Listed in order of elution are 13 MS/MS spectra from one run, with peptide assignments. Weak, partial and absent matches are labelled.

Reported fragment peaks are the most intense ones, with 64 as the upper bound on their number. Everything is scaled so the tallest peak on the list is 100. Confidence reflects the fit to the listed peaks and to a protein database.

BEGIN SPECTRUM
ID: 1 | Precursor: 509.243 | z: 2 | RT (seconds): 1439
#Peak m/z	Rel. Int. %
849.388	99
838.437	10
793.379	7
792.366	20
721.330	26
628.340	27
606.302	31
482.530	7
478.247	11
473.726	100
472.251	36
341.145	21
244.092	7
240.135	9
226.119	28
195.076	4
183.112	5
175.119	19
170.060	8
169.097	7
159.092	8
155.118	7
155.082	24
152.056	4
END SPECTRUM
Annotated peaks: 175.119 is y(1), 478.247 is y(4), 606.302 is y(5), 721.330 is y(6), 792.366 is y(7), 849.388 is y(8), 473.726 is y(9) 2+, 169.097 is b(2), 226.119 is b(3), 155.082 is int(PG), 244.092 is int(DQ), 341.145 is int(PGAD)
Match: APGADQATMR (0.99)

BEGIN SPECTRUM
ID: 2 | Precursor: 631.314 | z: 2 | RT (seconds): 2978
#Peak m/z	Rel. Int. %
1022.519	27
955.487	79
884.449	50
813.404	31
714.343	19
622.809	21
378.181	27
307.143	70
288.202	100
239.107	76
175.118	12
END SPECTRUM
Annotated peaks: 307.143 is y(2), 378.181 is y(3), 714.343 is b(6), 813.404 is b(7), 884.449 is b(8), 955.487 is b(9)
Match: ERLDEAVAAC[Carbamidomethyl]K (0.90)

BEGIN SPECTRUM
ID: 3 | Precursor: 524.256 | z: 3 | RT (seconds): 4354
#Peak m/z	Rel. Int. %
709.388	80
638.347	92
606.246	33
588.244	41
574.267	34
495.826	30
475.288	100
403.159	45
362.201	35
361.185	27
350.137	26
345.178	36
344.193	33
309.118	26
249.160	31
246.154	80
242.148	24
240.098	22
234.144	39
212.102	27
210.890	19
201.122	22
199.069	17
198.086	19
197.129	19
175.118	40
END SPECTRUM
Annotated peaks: 234.144 is y(2), 362.201 is y(3), 475.288 is y(4), 638.347 is y(5), 709.388 is y(6), 606.246 is b(5), 344.193 is y(3)-H2O, 345.178 is y(3)-NH3, 240.098 is b(2)-NH3, 403.159 is b(3)-NH3, 588.244 is b(5)-H2O, 242.148 is int(LQ)
Match: QQYADANAAYLQSK (0.90)

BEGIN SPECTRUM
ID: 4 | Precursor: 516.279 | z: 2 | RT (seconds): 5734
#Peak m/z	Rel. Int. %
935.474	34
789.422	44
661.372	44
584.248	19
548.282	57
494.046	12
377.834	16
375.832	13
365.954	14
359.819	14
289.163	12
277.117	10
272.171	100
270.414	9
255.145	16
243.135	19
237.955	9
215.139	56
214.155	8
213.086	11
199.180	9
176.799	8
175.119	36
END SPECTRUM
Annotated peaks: 175.119 is y(1), 272.171 is y(2), 548.282 is y(4), 661.372 is y(5), 789.422 is y(6), 243.135 is b(2), 255.145 is y(2)-NH3, 215.139 is a(2), 277.117 is int(FE)
Match: LEQIFEPR (0.99)

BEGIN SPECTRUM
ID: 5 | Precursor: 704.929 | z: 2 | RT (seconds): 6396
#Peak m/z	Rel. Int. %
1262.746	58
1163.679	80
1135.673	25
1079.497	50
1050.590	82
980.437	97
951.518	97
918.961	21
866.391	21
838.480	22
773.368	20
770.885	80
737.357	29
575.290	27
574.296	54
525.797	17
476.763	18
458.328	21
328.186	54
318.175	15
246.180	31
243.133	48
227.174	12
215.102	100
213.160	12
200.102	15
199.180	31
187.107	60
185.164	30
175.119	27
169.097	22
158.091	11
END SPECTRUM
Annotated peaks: 246.180 is y(2), 458.328 is y(4), 227.174 is b(2), 951.518 is b(8), 1050.590 is b(9), 525.797 is b(9) 2+, 1163.679 is b(10), 1262.746 is b(11), 199.180 is a(2), 1135.673 is a(10), 328.186 is int(DVL)
Match: LLEQVRPDVLVK (0.90)

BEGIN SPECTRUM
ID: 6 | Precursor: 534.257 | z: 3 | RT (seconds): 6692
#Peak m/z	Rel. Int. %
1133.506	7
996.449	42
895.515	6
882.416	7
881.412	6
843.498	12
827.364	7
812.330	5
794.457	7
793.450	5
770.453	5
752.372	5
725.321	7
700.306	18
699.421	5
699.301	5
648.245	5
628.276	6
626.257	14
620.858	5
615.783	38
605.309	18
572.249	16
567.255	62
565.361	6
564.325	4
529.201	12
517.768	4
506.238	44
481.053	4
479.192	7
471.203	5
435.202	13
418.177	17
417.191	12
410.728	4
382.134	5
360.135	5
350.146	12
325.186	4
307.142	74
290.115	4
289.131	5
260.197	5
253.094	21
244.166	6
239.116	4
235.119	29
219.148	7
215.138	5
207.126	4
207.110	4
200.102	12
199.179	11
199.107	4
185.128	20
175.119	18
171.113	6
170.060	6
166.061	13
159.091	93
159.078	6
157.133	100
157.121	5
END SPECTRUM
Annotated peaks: 307.142 is y(2), 435.202 is y(3), 506.238 is y(4), 752.372 is y(6), 881.412 is y(7), 1133.506 is y(9), 567.255 is y(9) 2+, 615.783 is y(10) 2+, 185.128 is b(2), 605.309 is b(5), 996.449 is b(8), 289.131 is y(2)-H2O, 290.115 is y(2)-NH3, 417.191 is y(3)-H2O, 418.177 is y(3)-NH3, 700.306 is y(11)-NH3 2+, 157.133 is a(2), 171.113 is int(VA), 200.102 is int(AQ), 235.119 is int(PH), 253.094 is int(HD), 350.146 is int(PHD), 360.135 is int(AQC[Carbamidomethyl]), 382.134 is int(HDE), 529.201 is int(HDEF), 626.257 is int(PHDEF), 725.321 is int(PHDEFV), 159.091 is W immonium
Match: ALWPHDEFVAQC[Carbamidomethyl]K (0.99)

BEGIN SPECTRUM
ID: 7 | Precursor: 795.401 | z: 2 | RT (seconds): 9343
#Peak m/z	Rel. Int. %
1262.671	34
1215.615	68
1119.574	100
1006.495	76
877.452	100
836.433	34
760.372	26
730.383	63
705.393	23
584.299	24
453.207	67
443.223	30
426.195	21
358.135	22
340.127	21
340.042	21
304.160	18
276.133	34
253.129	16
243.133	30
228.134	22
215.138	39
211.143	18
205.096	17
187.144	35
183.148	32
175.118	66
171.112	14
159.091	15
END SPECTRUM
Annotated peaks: 175.118 is y(1), 730.383 is y(7), 877.452 is y(8), 1006.495 is y(9), 1119.574 is y(10), 358.135 is b(4), 584.299 is b(6), 340.127 is b(4)-H2O, 453.207 is b(5)-H2O, 205.096 is int(FG), 215.138 is int(LE-CO), 228.134 is int(NI), 243.133 is int(LE)
Match: EGGNILEFGEALNAR (0.90)

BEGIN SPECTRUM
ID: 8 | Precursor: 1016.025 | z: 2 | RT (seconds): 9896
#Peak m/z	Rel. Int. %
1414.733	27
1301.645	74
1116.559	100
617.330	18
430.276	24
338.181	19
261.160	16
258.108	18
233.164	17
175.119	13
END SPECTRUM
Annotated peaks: 175.119 is y(1), 430.276 is y(4), 1116.559 is y(10), 1301.645 is y(12), 1414.733 is y(13), 261.160 is b(2), 617.330 is b(5), 233.164 is a(2), 258.108 is int(EQ)
Match: LFEQVIGQPTFPEDALAR (0.90)

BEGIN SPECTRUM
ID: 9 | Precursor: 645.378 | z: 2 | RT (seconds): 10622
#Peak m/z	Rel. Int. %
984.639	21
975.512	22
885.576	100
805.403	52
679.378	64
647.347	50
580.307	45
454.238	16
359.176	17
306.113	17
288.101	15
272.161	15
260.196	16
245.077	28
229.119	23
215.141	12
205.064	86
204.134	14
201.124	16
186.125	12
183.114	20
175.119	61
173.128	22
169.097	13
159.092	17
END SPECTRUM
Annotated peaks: 260.196 is y(2), 885.576 is y(8), 984.639 is y(9), 205.064 is b(2), 306.113 is b(3), 288.101 is b(3)-H2O, 272.161 is int(TVA)
Match: M[Oxidation]GTVATVLQLLK (0.90)

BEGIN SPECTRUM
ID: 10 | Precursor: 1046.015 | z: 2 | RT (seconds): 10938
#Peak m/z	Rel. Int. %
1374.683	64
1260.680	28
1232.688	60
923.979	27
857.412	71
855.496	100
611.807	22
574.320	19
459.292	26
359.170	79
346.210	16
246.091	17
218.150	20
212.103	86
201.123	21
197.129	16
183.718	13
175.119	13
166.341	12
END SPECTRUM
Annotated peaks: 218.150 is y(2), 346.210 is y(3), 459.292 is y(4), 574.320 is y(5), 855.496 is y(8), 1374.683 is y(12), 246.091 is b(2), 201.123 is y(2)-NH3, 359.170 is int(PNF)
Match: MNPNFLDFEQPIADLQAK (0.90)

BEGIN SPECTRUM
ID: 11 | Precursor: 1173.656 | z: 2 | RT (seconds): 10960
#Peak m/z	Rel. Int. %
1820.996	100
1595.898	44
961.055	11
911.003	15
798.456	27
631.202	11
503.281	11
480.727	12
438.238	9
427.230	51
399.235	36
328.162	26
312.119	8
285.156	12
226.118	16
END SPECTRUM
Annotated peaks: 1595.898 is y(15), 798.456 is y(15) 2+, 1820.996 is y(17), 911.003 is y(17) 2+, 328.162 is b(4), 427.230 is b(5), 399.235 is a(5), 226.118 is int(PQ), 285.156 is int(QGV)
Match: AAQGVVPQPLNAEQTAGLVELLK (0.60) / something unlisted (0.40)

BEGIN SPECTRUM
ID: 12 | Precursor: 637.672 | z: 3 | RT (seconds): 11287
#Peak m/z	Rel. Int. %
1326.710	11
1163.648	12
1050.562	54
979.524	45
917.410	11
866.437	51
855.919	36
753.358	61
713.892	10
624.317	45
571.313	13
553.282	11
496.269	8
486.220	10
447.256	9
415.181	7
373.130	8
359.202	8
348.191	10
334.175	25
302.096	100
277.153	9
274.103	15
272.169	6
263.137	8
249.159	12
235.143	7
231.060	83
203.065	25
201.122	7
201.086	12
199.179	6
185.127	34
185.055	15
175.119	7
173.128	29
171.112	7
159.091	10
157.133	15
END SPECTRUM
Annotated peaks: 175.119 is y(1), 272.169 is y(2), 359.202 is y(3), 553.282 is y(5), 624.317 is y(6), 753.358 is y(7), 866.437 is y(8), 979.524 is y(9), 1050.562 is y(10), 1163.648 is y(11), 1326.710 is y(12), 231.060 is b(2), 302.096 is b(3), 415.181 is b(4), 486.220 is b(5), 203.065 is a(2), 274.103 is a(3), 157.133 is int(AL-CO), 171.112 is int(AV), 185.127 is int(AL), 201.086 is int(EA), 235.143 is int(VY-CO), 249.159 is int(YL-CO), 263.137 is int(VY), 277.153 is int(YL), 334.175 is int(AVY), 348.191 is int(YLA), 447.256 is int(LAVY)
Match: DDALAVYLALLEAGHSPR (0.99)

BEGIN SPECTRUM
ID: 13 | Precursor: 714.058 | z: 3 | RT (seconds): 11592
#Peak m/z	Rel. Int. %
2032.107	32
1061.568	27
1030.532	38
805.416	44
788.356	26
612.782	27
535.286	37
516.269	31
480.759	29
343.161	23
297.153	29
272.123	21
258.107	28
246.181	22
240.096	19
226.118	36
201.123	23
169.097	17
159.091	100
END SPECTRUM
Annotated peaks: 535.286 is y(4), 805.416 is y(7), 1030.532 is y(9), 272.123 is b(3), 343.161 is b(4), 226.118 is int(PQ), 297.153 is int(PQA), 159.091 is W immonium
Match: AAEALWLELLPQAAQPYQK (0.90)

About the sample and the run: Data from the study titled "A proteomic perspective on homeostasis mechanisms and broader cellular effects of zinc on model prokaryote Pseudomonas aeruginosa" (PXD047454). Species of origin: Pseudomonas aeruginosa PAO1. The proteins underwent trypsin digestion. Spectrometer: Q Exactive.